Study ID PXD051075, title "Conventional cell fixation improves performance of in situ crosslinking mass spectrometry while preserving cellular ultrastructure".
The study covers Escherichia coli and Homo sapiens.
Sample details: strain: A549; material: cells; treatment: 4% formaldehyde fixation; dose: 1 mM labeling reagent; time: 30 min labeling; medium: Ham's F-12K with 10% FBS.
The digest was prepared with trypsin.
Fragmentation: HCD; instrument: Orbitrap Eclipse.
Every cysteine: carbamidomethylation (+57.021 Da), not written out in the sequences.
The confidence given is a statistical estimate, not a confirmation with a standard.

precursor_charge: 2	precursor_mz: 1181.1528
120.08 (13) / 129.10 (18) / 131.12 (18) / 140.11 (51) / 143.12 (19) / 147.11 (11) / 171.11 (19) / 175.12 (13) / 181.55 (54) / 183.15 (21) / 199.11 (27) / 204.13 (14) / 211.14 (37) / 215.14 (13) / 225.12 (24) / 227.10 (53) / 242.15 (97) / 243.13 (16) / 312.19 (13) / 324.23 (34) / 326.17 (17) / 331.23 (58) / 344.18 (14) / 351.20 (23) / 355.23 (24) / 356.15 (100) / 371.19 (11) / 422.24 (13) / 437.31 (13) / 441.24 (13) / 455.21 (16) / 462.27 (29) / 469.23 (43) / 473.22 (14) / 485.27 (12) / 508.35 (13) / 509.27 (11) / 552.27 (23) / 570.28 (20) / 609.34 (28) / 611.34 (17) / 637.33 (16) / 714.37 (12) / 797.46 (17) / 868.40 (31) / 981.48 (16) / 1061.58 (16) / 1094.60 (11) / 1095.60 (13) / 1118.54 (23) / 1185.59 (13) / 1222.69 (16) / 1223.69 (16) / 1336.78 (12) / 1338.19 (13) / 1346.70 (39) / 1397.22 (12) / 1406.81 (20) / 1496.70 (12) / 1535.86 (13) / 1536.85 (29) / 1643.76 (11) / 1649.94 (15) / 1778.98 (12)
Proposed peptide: LQLETEIEALKEELLFMKK[Propionyl], outside chance; or LQLETEIEALKEELLFMK[Propionyl]K, outside chance
Neutral mass: 2360.291 Da
Fragment assignments (top candidate):
120.08 (13) immonium F / 129.10 (18) none / 131.12 (18) none / 140.11 (51) none / 143.12 (19) none / 147.11 (11) none / 171.11 (19) none / 175.12 (13) none / 181.55 (54) none / 183.15 (21) none / 199.11 (27) none / 204.13 (14) none / 211.14 (37) none / 215.14 (13) none / 225.12 (24) b(2)-NH3 / 227.10 (53) none / 242.15 (97) b(2) / 243.13 (16) none / 312.19 (13) none / 324.23 (34) none / 326.17 (17) LET-H2O internal / 331.23 (58) y(2) / 344.18 (14) LET internal / 351.20 (23) none / 355.23 (24) b(3) / 356.15 (100) none / 371.19 (11) QLE internal / 422.24 (13) none / 437.31 (13) none / 441.24 (13) none / 455.21 (16) none / 462.27 (29) y(3) / 469.23 (43) none / 473.22 (14) LETE internal / 485.27 (12) none / 508.35 (13) none / 509.27 (11) none / 552.27 (23) none / 570.28 (20) none / 609.34 (28) y(4) / 611.34 (17) y(9)^2 / 637.33 (16) none / 714.37 (12) b(6) / 797.46 (17) none / 868.40 (31) none / 981.48 (16) none / 1061.58 (16) none / 1094.60 (11) none / 1095.60 (13) none / 1118.54 (23) none / 1185.59 (13) none / 1222.69 (16) none / 1223.69 (16) none / 1336.78 (12) none / 1338.19 (13) none / 1346.70 (39) none / 1397.22 (12) none / 1406.81 (20) none / 1496.70 (12) none / 1535.86 (13) none / 1536.85 (29) none / 1643.76 (11) none / 1649.94 (15) none / 1778.98 (12) none